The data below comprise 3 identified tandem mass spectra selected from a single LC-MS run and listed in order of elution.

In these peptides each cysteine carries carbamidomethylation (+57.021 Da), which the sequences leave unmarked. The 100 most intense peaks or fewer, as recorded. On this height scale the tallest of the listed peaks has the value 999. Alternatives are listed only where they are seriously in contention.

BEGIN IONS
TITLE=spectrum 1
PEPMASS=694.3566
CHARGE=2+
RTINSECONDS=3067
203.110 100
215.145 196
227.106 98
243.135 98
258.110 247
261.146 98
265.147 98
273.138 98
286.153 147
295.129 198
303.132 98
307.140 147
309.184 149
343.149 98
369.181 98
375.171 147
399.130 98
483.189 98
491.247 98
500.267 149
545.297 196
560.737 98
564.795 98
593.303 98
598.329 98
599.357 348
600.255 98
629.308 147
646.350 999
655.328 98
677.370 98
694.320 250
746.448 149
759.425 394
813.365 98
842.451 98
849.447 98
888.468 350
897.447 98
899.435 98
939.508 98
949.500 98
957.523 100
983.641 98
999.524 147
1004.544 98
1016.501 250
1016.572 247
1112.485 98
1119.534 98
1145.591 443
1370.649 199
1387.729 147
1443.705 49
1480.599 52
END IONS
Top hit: ELEQEITELQR [confident, 99%]
Mods: none
Bonds covered: 5 of 10
Observed mass: 1386.699 Da
Peak assignments: y4 (545.297), y5 (646.350), y6 (759.425), y7 (888.468), y9 (1145.591), b2 (243.135), y2-NH3 (286.153), y8-NH3 (999.524), y8-NH3²⁺ (500.267)

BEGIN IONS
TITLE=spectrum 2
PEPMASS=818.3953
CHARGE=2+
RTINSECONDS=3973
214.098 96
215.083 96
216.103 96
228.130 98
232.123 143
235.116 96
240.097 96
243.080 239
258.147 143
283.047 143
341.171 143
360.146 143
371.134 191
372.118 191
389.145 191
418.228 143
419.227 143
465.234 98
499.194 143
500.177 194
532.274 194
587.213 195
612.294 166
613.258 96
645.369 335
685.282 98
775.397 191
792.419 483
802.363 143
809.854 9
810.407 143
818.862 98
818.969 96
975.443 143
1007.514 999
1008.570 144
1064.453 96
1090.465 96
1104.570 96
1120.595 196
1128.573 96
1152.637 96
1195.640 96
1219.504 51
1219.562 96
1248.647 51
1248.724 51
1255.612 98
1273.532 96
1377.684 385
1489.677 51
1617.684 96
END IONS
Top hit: [Gln->pyro-Glu]-QM[Oxidation]EQISQFLNAAEK [probable, 90%]
Mods: cyclisation to pyroglutamate on the N-terminus and oxidation on M2
Bonds covered: 9 of 13
Observed mass: 1634.776 Da
Peak assignments: y4 (418.228), y5 (532.274), y6 (645.369), y7 (792.419), y9 (1007.514), y10 (1120.595), y11 (1248.647), y12 (1377.684), b13 (1489.677), y2-H2O (258.147), y7-NH3 (775.397)

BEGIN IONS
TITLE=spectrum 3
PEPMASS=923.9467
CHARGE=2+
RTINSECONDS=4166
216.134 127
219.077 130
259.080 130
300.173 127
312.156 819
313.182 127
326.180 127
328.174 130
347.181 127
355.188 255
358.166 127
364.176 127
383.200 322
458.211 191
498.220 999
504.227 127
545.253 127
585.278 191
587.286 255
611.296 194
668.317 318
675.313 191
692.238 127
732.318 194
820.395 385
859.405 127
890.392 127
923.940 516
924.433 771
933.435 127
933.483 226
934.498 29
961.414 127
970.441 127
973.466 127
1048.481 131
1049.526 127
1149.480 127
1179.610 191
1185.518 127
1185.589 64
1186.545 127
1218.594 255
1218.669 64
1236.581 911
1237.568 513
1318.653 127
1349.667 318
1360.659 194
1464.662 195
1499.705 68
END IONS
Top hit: [Gln->pyro-Glu]-QSLADLGMDISKEEAEK [probable, 90%]
Mods: cyclisation to pyroglutamate on the N-terminus
Bonds covered: 7 of 16
Observed mass: 1845.879 Da
Peak assignments: y7 (820.395), y8 (933.483), y11 (1236.581), y12 (1349.667), y13 (1464.662), b3 (312.156), b4 (383.200), b5 (498.220), b6 (611.296), b7 (668.317), y16-H2O²⁺ (859.405), parent²⁺ (923.940), internal SK (216.134), parent²⁺ M+1 (924.433)

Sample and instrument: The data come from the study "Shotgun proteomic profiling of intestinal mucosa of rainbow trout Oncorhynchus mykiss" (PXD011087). The sample is from Oncorhynchus mykiss. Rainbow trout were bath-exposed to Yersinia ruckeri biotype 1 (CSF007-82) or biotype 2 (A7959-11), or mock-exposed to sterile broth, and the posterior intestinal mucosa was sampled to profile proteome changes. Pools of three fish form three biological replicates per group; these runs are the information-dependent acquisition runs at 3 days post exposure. The sample: material: posterior intestinal mucosa; treatment: Yersinia ruckeri biotype 2 (A7959-11) bath exposure; time: 3 days post exposure; extract: FASP tryptic digest. Peptides were produced with trypsin as the protease. Recorded on TripleTOF 5600.